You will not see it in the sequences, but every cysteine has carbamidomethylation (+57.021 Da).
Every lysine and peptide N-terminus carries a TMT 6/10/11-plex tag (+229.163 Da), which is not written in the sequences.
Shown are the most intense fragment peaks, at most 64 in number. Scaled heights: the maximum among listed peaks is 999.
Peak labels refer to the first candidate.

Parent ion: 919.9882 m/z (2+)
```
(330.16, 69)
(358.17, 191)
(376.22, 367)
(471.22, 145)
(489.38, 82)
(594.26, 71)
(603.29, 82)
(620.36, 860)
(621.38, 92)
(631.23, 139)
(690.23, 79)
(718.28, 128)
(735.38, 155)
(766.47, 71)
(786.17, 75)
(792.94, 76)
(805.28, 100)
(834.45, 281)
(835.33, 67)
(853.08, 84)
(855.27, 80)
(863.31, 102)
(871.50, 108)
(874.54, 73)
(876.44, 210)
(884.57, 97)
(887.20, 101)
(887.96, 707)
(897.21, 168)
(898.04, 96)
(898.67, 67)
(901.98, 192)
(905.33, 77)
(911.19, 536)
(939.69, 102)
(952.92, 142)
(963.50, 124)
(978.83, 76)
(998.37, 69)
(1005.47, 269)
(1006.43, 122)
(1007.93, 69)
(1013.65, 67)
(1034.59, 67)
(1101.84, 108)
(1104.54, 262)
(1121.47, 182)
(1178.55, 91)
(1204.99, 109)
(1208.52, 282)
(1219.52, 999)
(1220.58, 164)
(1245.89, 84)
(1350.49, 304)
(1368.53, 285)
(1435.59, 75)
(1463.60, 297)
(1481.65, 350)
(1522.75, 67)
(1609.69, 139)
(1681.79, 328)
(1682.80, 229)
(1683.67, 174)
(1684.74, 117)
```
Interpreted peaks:
376.22,y1
489.38,y2
620.36,y3
735.38,y4
834.45,y5
963.50,y6
1034.59,y7
1121.47,y8
1208.52,y9
1368.53,y10
1481.65,y11
358.17,b1
471.22,b2
631.23,b3
718.28,b4
805.28,b5
876.44,b6
1005.47,b7
1104.54,b8
1219.52,b9
1350.49,b10
1463.60,b11
330.16,a1
690.23,a4
1435.59,a11
603.29,a3 or y3-NH3
911.19,precursor-H2O++
621.38,y3 isotope
835.33,y5 isotope
1006.43,b7 isotope
1220.58,b9 isotope
Candidate: QLCSSAEVDMIK
Match probability: 99%
Theoretical neutral mass: 1837.9684 Da
Precursor error: -3.5 ppm
Intensity explained: 64%
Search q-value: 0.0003
Source protein: Dedicator of cytokinesis protein 9 (DOCK9, Q9BZ29)
Taxon: Homo sapiens

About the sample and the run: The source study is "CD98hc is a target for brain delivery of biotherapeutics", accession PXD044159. The specimen is from Homo sapiens. The proteins underwent trypsin digestion. Acquisition: CID on Orbitrap Fusion. MS2 resolution: low (0.5 m/z tolerance).